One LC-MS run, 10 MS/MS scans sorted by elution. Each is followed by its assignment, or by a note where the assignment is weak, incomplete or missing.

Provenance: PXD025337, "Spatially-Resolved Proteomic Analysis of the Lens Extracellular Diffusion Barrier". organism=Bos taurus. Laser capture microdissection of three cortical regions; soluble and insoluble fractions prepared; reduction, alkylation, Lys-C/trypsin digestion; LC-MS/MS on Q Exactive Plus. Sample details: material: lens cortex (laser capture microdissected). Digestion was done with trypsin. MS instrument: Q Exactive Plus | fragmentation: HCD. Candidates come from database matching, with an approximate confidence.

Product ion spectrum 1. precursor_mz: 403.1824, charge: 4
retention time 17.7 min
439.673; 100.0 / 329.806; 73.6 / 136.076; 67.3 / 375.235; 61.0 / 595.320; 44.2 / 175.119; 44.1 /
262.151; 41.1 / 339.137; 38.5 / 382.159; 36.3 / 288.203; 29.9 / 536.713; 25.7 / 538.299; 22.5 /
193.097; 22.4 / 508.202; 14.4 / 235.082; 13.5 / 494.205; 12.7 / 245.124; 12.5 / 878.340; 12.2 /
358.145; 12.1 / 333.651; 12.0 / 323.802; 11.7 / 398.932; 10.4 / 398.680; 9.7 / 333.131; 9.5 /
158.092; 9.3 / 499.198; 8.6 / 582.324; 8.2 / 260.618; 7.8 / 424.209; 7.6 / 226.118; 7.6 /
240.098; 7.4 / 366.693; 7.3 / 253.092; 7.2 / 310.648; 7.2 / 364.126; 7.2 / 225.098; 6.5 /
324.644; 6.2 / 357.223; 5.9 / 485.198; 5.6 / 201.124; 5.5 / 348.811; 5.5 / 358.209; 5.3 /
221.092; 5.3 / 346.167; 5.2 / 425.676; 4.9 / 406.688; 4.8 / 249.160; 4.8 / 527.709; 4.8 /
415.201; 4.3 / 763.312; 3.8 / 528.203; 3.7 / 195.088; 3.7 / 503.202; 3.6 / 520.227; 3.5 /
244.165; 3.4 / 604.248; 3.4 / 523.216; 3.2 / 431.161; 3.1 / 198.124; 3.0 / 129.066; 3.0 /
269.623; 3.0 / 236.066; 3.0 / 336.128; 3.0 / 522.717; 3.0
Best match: HN[Ammonia-loss]ERQDDHGYISR, leaning, 75%
Peak annotations: 136.076: imm. Y; 158.092: y1-17; 175.119: y1; 193.097: internal GY-28; 195.088: internal HG; 201.124: internal IS; 221.092: internal GY; 225.098: internal DH-28; 235.082: b2; 245.124: y2-17; 253.092: internal DH; 260.618: b4^2+; 262.151: y2; 324.644: b5^2+; 336.128: a3; 339.137: b8^3+; 357.223: y3-18; 358.145: b9^3+; 358.209: y3-17; 364.126: b3; 366.693: y6^2+; 375.235: y3; 382.159: b6^2+; 398.680: p-18^4+; 398.932: p-18^4+ 13C; 415.201: y7-18^2+; 424.209: y7^2+; 431.161: b7-17^2+; 439.673: b7^2+; 499.198: b8-18^2+; 503.202: b4-17; 508.202: b8^2+; 520.227: b4; 527.709: b9-18^2+; 528.203: b9-17^2+; 536.713: b9^2+; 538.299: y4; 595.320: y5; 763.312: b6; 878.340: b7

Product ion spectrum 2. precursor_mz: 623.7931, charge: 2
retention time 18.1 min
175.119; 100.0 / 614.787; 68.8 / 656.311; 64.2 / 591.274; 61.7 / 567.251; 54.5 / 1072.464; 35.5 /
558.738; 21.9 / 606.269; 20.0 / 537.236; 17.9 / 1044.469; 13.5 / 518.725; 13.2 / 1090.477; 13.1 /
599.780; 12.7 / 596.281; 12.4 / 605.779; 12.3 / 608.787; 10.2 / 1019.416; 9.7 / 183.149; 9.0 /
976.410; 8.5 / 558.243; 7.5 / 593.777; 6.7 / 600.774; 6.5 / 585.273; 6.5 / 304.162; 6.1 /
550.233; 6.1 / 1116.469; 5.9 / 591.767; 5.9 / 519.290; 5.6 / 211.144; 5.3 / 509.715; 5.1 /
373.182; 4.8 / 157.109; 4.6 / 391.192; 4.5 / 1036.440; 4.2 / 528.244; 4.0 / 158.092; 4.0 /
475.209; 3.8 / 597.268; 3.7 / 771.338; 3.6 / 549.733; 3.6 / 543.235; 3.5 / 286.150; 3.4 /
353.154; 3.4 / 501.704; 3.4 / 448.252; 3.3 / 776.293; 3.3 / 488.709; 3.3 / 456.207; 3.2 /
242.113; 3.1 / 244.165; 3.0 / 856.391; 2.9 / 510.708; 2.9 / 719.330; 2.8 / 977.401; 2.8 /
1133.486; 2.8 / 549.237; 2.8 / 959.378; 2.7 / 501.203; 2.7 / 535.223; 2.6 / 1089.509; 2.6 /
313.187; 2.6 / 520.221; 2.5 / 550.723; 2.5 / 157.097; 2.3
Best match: IPSGVDAGHSER with a sodium ion in place of a proton (+21.982 Da) (unlocalised), fairly confident, 90%
Peak annotations: 157.097: internal GV; 157.109: y1-18; 158.092: y1-17; 175.119: y1; 183.149: a2; 211.144: b2; 242.113: internal PSG; 286.150: y2-18; 304.162: y2; 353.154: internal AGHS; 373.182: y3-18; 391.192: y3; 475.209: y9^2+; 509.715: y10-18^2+; 518.725: y10^2+; 558.243: y11-18^2+; 558.738: y11-17^2+; 567.251: y11^2+; 585.273: y5; 591.274: b6; 614.787: p-18^2+; 656.311: y6; 719.330: b8; 776.293: y7-17; 856.391: b9; 1019.416: y10-17; 1036.440: y10; 1044.469: a11; 1072.464: b11; 1116.469: y11-17; 1133.486: y11

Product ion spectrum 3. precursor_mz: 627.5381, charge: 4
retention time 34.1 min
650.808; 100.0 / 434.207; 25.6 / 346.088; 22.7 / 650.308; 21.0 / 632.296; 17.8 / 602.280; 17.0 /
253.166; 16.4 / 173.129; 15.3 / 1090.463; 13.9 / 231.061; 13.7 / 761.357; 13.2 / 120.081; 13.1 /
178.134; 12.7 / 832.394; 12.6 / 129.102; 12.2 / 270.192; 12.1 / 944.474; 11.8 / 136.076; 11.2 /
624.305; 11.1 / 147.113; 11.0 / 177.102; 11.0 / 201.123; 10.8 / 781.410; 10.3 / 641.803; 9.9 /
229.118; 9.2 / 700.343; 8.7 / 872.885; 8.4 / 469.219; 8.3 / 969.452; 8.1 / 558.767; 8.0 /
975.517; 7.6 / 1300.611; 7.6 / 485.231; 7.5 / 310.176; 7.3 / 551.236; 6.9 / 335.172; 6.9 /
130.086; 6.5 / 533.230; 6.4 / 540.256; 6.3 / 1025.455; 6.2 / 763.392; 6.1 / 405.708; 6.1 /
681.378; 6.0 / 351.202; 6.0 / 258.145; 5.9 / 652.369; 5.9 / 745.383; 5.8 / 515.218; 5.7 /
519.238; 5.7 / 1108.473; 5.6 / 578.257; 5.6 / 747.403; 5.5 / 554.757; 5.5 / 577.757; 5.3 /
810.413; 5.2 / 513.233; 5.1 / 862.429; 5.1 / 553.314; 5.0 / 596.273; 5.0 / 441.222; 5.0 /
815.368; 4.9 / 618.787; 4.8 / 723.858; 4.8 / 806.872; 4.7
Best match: K[Hex]MEVIDDDVPSFHAHGYQEK, fairly confident, 85%
Peak annotations: 120.081: imm. F; 129.102: y1-18; 130.086: y1-17; 136.076: imm. Y; 147.113: y1; 201.123: internal EV-28; 229.118: internal EV; 231.061: internal DD; 258.145: y2-18; 346.088: internal DDD; 434.207: y11^3+; 469.219: internal PSFH; 485.231: y8^2+; 533.230: b3-18; 540.256: internal PSFHA; 551.236: b3; 558.767: y9^2+; 602.280: y10^2+; 624.305: y5; 632.296: b4-18; 641.803: y11-18^2+; 650.308: b4; 650.808: y11^2+; 700.343: y12^2+; 745.383: b5-18; 761.357: y6; 763.392: b5; 815.368: y14^2+; 832.394: y7; 872.885: y15^2+; 969.452: y8; 1090.463: b8-18; 1108.473: b8; 1300.611: y11

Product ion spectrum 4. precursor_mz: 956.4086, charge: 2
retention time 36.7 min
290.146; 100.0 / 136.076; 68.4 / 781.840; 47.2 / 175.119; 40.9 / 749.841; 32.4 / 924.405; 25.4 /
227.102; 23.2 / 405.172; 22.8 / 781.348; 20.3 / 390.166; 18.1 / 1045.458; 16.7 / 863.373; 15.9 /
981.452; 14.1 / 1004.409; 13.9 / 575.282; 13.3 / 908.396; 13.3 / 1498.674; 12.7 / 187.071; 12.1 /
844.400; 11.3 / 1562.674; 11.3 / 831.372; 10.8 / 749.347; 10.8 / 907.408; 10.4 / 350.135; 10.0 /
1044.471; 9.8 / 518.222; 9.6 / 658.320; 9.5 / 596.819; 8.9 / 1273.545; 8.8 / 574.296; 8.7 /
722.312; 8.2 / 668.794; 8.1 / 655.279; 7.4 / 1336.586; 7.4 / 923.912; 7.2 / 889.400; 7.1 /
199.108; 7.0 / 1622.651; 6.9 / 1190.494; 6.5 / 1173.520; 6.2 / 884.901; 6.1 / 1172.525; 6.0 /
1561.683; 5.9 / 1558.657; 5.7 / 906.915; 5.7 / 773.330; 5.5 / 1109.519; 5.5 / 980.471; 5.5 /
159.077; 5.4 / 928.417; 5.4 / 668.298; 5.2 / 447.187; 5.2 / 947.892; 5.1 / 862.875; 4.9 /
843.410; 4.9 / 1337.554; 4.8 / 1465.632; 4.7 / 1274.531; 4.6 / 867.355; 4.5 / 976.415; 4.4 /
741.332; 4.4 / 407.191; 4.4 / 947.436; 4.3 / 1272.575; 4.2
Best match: GEYPEYQHWM[Oxidation]GLN[Deamidated]DR, fairly confident, 90%
Peak annotations: 136.076: imm. Y; 159.077: a2; 175.119: y1; 187.071: b2; 199.108: internal PE-28; 227.102: internal PE; 290.146: y2; 350.135: b3; 390.166: internal EYP; 405.172: y3; 447.187: b4; 518.222: internal PEYQ; 575.282: y5; 658.320: y6-64; 668.794: y10^2+; 722.312: y6; 749.841: y12-64^2+; 773.330: y12-17^2+; 781.840: y12^2+; 831.372: y13-64^2+; 844.400: y7-64; 863.373: y13^2+; 867.355: b7; 908.396: y7; 924.405: p-64^2+; 947.892: p-17^2+; 976.415: a8; 981.452: y8-64; 1004.409: b8; 1045.458: y8; 1109.519: y9-64; 1173.520: y9; 1190.494: b9; 1272.575: y10-64; 1336.586: y10; 1465.632: y11; 1498.674: y12-64; 1558.657: b13-64; 1562.674: y12; 1622.651: b13

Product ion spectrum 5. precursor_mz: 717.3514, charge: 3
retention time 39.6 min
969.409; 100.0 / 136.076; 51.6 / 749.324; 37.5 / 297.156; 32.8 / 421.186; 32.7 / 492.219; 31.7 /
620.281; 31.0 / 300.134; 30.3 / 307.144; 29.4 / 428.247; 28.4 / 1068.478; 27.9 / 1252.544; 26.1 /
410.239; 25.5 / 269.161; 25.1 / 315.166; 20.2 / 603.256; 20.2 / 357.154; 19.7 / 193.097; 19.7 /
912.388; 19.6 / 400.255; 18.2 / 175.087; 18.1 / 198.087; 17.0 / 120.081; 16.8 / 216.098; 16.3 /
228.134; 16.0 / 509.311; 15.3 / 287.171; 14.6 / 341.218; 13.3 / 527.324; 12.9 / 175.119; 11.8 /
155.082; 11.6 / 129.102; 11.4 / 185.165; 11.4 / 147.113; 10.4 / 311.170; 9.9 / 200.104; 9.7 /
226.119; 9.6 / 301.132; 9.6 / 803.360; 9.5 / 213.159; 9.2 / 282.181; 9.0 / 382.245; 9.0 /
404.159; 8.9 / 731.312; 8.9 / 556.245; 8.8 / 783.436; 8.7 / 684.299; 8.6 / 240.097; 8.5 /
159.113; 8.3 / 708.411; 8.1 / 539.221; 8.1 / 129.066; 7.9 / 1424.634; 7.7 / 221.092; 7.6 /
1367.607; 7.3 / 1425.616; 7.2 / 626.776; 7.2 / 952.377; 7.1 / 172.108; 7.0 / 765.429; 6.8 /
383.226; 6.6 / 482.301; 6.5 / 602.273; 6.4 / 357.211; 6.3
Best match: AGSVLVQAGPW[Oxidation]VGYEQANC[Carbamidomethyl]K, tentative, 55%; else AGSVLVQAGP[Oxidation]WVGYEQANC[Carbamidomethyl]K, doubtful, 20%
These differ only in where the modification sits.
Peak annotations (best match): 129.066: b2; 129.102: y1-18; 136.076: imm. Y; 147.113: y1; 155.082: internal GP; 172.108: internal QA-28; 185.165: internal VL-28; 193.097: internal GY-28; 198.087: b3-18; 200.104: internal QA; 213.159: internal VL; 216.098: b3; 221.092: internal GY; 226.119: internal AGP; 228.134: internal VQ; 287.171: a4; 297.156: b4-18; 300.134: internal PW[Oxidation]; 307.144: y2; 315.166: b4; 341.218: internal LVQ; 357.154: internal GPW[Oxidation]; 357.211: internal GSVL; 400.255: a5; 404.159: y3-17; 410.239: b5-18; 421.186: y3; 428.247: b5; 492.219: y4; 509.311: b6-18; 527.324: b6; 603.256: y5-17; 620.281: y5; 626.776: y10-18^2+; 684.299: y11^2+; 708.411: b8-18; 731.312: y6-18; 749.324: y6; 765.429: b9-18; 783.436: b9; 803.360: y14-18^2+; 912.388: y7; 952.377: y8-17; 969.409: y8; 1068.478: y9; 1252.544: y10-18; 1367.607: y11; 1424.634: y12

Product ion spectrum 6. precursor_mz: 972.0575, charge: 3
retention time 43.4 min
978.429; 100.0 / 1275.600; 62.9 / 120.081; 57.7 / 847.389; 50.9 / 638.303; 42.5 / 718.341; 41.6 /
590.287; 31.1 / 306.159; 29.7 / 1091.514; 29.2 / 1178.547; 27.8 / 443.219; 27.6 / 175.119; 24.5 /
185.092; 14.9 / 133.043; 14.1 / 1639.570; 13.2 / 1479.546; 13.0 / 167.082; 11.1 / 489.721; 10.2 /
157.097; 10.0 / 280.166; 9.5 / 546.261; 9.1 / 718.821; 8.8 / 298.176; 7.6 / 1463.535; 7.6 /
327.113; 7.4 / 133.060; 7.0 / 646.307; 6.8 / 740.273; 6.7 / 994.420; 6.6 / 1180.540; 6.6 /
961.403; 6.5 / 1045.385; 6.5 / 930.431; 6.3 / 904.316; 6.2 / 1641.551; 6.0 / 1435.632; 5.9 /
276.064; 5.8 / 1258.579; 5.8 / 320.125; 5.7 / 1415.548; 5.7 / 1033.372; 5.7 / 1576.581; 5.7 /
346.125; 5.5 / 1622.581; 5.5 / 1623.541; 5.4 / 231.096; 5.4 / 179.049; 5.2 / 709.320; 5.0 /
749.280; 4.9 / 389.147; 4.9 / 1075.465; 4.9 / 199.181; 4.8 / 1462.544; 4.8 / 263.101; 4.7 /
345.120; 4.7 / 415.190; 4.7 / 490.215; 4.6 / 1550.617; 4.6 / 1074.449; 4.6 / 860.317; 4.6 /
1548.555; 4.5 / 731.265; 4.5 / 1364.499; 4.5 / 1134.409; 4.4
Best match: GDFN[Deamidated]GQM[Oxidation]HETTEDC[Carbamidomethyl]PSIMEQFHMR, fairly confident, 90%; else GDFNGQ[Deamidated]M[Oxidation]HETTEDC[Carbamidomethyl]PSIMEQFHMR, doubtful, 5%
These differ only in where the modification sits.
Peak annotations (best match): 120.081: imm. F; 133.043: imm. C(cam); 157.097: internal PS-28; 167.082: internal PS-18; 175.119: y1; 185.092: internal PS; 231.096: internal ET; 263.101: internal DF; 276.064: internal DC[Carbamidomethyl]; 280.166: internal PSI-18; 298.176: internal PSI; 306.159: y2; 320.125: b3; 346.125: internal TED; 389.147: internal MEQ; 415.190: y6-18^2+; 443.219: y3; 489.721: y7^2+; 546.261: y8^2+; 590.287: y4; 638.303: y10^2+; 709.320: y11-18^2+; 718.341: y5; 731.265: b13-18^2+; 740.273: b13^2+; 847.389: y6; 904.316: b8; 961.403: y7-17; 978.429: y7; 1033.372: b9; 1074.449: y17^2+; 1091.514: y8; 1134.409: b10; 1178.547: y9; 1258.579: y10-17; 1275.600: y10; 1364.499: b12; 1435.632: y11; 1479.546: b13; 1639.570: b14

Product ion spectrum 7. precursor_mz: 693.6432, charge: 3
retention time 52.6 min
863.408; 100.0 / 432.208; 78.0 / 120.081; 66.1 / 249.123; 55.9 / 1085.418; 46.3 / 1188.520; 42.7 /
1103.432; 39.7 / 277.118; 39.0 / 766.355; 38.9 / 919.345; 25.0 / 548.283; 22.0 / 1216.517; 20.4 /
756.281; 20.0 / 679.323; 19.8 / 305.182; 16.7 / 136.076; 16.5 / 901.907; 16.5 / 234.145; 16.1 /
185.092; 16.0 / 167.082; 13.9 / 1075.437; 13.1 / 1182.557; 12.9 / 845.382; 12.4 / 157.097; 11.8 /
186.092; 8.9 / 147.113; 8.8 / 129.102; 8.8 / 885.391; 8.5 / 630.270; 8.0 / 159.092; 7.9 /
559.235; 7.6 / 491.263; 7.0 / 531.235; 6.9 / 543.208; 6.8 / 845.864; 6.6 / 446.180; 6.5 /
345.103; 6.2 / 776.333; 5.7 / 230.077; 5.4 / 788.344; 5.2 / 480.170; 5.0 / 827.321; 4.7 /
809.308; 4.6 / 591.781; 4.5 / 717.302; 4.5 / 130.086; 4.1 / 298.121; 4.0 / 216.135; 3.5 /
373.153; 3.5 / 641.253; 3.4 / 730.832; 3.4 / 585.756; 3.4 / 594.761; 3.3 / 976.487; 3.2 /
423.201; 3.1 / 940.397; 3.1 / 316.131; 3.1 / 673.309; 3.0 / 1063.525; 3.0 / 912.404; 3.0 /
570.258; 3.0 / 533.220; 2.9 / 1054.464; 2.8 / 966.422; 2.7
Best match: FELNDDYPSLPSMGWASK + a sodium ion in place of a proton (+21.982 Da) (site open), fairly confident, 90%
Peak annotations: 120.081: imm. F; 129.102: y1-18; 130.086: y1-17; 136.076: imm. Y; 147.113: y1; 157.097: internal PS-28; 159.092: imm. W; 167.082: internal PS-18; 185.092: internal PS; 216.135: y2-18; 230.077: internal ND; 234.145: y2; 249.123: a2; 277.118: b2; 298.121: internal PSM-18; 305.182: y3; 316.131: internal PSM; 373.153: internal PSMG; 423.201: y8-18^2+; 432.208: y8^2+; 480.170: internal LNDD[Cation:Na]; 491.263: y4; 548.283: y5; 559.235: internal PSMGW; 630.270: internal PSMGWA; 679.323: y6; 730.832: y13^2+; 756.281: b6; 766.355: y7; 788.344: y14^2+; 863.408: y8; 901.907: y16^2+; 919.345: b7; 966.422: y17^2+; 976.487: y9; 1063.525: y10; 1075.437: a9; 1085.418: b9-18; 1103.432: b9; 1188.520: a10; 1216.517: b10

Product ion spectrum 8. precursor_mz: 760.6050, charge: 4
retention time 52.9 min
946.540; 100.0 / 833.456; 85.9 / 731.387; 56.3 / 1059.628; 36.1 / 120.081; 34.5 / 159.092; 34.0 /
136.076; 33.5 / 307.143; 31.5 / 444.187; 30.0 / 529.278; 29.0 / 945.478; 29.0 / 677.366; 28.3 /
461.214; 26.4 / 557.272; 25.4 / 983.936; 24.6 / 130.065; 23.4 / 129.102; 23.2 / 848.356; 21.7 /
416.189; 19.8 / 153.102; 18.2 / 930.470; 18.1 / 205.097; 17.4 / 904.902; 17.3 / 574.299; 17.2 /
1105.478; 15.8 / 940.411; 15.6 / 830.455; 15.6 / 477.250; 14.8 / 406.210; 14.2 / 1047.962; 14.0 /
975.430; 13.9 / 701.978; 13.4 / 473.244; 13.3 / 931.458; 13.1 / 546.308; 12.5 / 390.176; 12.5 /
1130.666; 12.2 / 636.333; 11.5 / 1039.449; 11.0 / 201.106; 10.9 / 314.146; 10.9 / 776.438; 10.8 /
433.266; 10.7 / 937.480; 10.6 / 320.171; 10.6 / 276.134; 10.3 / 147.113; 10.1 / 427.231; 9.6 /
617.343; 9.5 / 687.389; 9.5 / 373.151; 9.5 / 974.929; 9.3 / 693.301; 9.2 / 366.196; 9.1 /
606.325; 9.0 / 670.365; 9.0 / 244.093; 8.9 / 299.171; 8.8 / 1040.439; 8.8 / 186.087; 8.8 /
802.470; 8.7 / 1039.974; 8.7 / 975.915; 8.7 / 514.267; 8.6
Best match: YRLPSNVDQSALSC[Carbamidomethyl]SLSADGMLTFSGPK and a potassium ion in place of a proton (+37.956 Da), position not fixed by the fragments, tentative, 40%
Peak annotations: 120.081: imm. F; 129.102: y1-18; 136.076: imm. Y; 147.113: y1; 320.171: b2; 366.196: b6^2+; 473.244: b8^2+; 617.343: b5; 636.333: y6; 731.387: b6; 830.455: b7; 848.356: y16^2+; 904.902: y17^2+; 937.480: y9; 940.411: y18^2+; 945.478: b8; 974.929: y19-18^2+; 975.430: y19-17^2+; 983.936: y19^2+; 1039.449: y20-17^2+; 1047.962: y20^2+; 1105.478: y21^2+

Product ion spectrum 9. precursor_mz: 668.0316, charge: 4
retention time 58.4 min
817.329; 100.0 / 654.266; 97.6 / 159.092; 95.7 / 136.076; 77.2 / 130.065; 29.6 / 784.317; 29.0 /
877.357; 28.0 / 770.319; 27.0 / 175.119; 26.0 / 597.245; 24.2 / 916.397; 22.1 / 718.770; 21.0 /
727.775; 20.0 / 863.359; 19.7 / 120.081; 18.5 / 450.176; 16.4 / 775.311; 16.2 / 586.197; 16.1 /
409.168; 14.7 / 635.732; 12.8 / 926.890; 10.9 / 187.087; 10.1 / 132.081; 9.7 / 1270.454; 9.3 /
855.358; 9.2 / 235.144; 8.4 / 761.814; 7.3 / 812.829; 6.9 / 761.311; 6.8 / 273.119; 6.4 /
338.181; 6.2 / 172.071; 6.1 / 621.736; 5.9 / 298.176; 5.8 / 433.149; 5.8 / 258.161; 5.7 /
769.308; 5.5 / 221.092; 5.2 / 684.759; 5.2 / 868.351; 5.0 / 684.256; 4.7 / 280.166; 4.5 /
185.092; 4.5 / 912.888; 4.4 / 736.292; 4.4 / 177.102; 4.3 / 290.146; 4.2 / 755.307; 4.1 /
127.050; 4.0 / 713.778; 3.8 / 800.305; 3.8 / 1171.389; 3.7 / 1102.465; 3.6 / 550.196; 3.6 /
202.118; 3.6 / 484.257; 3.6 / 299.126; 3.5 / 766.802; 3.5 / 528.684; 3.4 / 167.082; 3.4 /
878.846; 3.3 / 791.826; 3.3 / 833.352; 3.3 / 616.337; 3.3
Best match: GNTMEIQEDDVPSLWVYGFC[Carbamidomethyl]DR, carrying a potassium ion in place of a proton (+37.956 Da) at an undetermined site, fairly confident, 90%
Peak annotations: 120.081: imm. F; 136.076: imm. Y; 159.092: imm. W; 167.082: internal PS-18; 172.071: b2; 175.119: y1; 185.092: internal PS; 221.092: internal YG; 273.119: b3; 280.166: internal PSL-18; 290.146: y2; 298.176: internal PSL; 299.126: y4^2+; 409.168: y6^2+; 433.149: y3-17; 450.176: y3; 484.257: internal PSLW; 597.245: y4; 654.266: y5; 800.305: y6-17; 817.329: y6; 916.397: y7; 1171.389: b10; 1270.454: b11

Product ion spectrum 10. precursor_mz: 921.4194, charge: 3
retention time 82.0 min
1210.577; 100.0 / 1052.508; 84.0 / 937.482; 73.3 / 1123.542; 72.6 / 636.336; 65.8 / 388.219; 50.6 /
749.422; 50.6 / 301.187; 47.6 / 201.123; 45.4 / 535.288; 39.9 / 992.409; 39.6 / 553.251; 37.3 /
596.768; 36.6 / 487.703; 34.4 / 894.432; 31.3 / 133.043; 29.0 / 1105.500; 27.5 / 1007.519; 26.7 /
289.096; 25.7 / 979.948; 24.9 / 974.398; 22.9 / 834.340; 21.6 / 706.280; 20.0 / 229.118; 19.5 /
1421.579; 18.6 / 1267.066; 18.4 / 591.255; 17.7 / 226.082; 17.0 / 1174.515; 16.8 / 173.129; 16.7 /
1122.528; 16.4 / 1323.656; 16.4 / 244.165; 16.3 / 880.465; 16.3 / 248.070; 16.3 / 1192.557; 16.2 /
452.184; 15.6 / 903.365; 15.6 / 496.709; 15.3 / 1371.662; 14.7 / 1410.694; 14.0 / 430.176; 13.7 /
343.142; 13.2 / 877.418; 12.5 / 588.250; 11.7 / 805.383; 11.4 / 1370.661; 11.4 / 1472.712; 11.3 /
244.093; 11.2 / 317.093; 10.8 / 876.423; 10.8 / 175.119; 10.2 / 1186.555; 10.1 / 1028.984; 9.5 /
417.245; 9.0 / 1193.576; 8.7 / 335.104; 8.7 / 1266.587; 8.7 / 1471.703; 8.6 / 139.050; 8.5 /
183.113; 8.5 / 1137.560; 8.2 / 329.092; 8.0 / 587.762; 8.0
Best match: LPS[Phospho]NVDQSALSC[Carbamidomethyl]SLSADGMLTFSGPK, fairly confident, 90%
Peak annotations: 133.043: imm. C(cam); 173.129: internal LS-28; 183.113: internal LS-18; 201.123: internal LS; 244.093: internal DQ; 244.165: y2; 248.070: internal SC[Carbamidomethyl]; 301.187: y3; 317.093: internal SC[Carbamidomethyl]S-18; 335.104: internal SC[Carbamidomethyl]S; 388.219: y4; 535.288: y5; 591.255: b5; 636.336: y6; 706.280: b6; 749.422: y7; 834.340: b7; 877.418: y17-17^2+; 880.465: y8; 894.432: b9-98; 903.365: b8-18; 937.482: y9; 974.398: b9-18; 992.409: b9; 1007.519: b10-98; 1028.984: y20^2+; 1052.508: y10; 1105.500: b10; 1123.542: y11; 1174.515: b11-18; 1192.557: y12-18; 1210.577: y12; 1323.656: y13; 1410.694: y14; 1421.579: b13-18